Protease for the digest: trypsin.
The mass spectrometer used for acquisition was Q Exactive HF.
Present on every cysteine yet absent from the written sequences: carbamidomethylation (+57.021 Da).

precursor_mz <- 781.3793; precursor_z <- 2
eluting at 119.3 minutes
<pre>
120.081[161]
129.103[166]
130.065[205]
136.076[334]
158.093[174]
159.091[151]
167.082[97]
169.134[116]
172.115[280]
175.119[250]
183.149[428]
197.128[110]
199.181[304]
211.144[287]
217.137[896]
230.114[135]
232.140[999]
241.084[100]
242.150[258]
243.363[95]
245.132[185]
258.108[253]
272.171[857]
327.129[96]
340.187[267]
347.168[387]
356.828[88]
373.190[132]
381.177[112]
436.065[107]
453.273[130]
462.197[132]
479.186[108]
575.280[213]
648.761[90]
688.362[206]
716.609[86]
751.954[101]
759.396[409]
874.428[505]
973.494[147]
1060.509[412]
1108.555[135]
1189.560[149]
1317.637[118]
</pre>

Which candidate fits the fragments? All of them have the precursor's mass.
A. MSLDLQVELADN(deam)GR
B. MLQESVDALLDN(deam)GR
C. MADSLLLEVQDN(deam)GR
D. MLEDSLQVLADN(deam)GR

Which one? B, MLQESVDALLDN(deam)GR.

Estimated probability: 0.99
Assignments: 158.093 = y1-NH3, 175.119 = y1, 217.137 = a2, 230.114 = int(QE-CO), 232.140 = y2, 242.150 = int(LQ), 245.132 = b2, 258.108 = int(QE), 347.168 = y3, 373.190 = b3, 462.197 = y4, 575.280 = y5, 688.362 = y6, 759.396 = y7, 874.428 = y8, 973.494 = y9, 1189.560 = y11, 1317.637 = y12